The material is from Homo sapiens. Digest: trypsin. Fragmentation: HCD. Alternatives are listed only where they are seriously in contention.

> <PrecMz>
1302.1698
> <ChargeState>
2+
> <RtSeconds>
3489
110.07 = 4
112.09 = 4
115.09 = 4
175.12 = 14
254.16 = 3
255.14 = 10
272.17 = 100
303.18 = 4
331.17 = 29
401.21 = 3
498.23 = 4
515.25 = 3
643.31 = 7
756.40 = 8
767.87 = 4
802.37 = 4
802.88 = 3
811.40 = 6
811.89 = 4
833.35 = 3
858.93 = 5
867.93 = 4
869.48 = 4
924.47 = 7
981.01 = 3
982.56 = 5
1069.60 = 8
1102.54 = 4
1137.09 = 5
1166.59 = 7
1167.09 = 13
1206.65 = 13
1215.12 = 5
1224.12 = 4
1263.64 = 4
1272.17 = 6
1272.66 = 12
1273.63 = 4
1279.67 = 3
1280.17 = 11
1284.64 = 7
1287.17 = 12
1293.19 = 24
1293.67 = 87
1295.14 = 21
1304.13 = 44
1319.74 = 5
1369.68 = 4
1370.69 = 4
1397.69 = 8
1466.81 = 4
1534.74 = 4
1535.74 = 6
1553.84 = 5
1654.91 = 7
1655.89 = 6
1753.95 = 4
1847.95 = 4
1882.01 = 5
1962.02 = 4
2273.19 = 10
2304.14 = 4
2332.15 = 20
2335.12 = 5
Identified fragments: 175.12 y1+, 272.17 y2+, 401.21 y3+, 515.25 y4+, 643.31 y5+, 756.40 y6+, 869.48 y7+, 982.56 y8+, 1069.60 y9+, 1206.65 y10+, 1319.74 y11+, 1466.81 y12+, 1553.84 y13+, 1654.91 y14+, 1753.95 y15+, 1882.01 y17+, 2273.19 y20+, 1137.09 y20++, 331.17 b3+, 1397.69 b13+, 1534.74 b14+, 767.87 b14++, 811.40 b15++, 867.93 b16++, 1847.95 b17+, 924.47 b17++, 981.01 b18++, 2332.15 b21+, 1166.59 b21++, 1215.12 b22++, 254.16 y2-H2O+, 255.14 y2-NH3+, 498.23 y4-NH3+, 833.35 b8-NH3+, 802.88 b15-NH3++, 858.93 b16-H2O++, 303.18 a3+, 1369.68 a13+, 1293.19 precursor-H2O++, 1293.67 precursor-NH3++, 110.07 Imm-H, 112.09 Imm-R-NH3, 1167.09 b21++ M+1, 1370.69 a13+ M+1, 1535.74 b14+ M+1
Matches:
1. SSRPMYGAVTSFLHSLIIQNEPR: 99%
Mods: none
Elemental formula: C115H183N33O34S
Mass error: -2.9 ppm
Explained intensity: 75%
Bond coverage: 17 of 22
Species: Homo sapiens
Neutral mass: 2602.325 Da
Residues the ladder does not order: S1-R3, P4-Y6, G7-A8